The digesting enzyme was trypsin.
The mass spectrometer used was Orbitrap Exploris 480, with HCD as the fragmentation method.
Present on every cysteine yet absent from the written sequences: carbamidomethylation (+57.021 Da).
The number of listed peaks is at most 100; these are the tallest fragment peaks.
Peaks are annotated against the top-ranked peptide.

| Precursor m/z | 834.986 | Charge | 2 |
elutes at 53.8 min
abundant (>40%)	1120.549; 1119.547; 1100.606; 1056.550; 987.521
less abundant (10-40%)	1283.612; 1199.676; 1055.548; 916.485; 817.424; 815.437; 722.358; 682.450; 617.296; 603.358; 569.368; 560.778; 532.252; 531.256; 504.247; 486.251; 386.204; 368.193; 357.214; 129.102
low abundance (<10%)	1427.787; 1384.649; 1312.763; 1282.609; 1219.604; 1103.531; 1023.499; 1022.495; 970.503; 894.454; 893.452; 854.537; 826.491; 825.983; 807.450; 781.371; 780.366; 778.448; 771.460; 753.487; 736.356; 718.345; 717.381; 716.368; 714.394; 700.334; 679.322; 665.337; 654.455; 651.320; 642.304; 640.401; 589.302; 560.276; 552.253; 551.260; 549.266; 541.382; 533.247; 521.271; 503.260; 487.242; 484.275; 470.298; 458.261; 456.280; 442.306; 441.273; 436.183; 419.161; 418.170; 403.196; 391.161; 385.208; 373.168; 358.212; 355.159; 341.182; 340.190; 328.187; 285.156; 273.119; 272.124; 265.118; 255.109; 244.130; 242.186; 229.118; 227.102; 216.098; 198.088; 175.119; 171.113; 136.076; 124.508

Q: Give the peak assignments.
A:
* 175.119 = y1
* 603.358 = y6
* 815.437 = y8
* 916.485 = y9
* 987.521 = y10
* 1100.606 = y11
* 1199.676 = y12
* 1312.763 = y13
* 1427.787 = y14
* 714.394 = y14^2+
* 778.448 = y15^2+
* 242.186 = b2
* 357.214 = b3
* 470.298 = b4
* 569.368 = b5
* 682.450 = b6
* 753.487 = b7
* 854.537 = b8
* 970.503 = y10-NH3
* 340.190 = b3-NH3
* 442.306 = a4
* 654.455 = a6
* 825.983 = prec-H2O^2+
* 272.124 = int. DVG
* 328.187 = int. DLV
* 441.273 = int. DLVI
* 456.280 = int. KDLV
* 826.491 = prec-H2O^2+ M+1

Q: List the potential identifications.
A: LKDLVIATPDVGGSKR
Confidence: 0.99
Other candidates: none
Another precursor seems to contribute: LGNTYPEITQM[Oxidation]QTR, 2+, precursor 834.40. Ions: b2 171.113, b3 285.156, b4 386.204, b5 549.266, y4 551.260, y5 679.322, y6 780.366, y7 893.452, y8 1022.495, y9 1119.547, y10 1282.609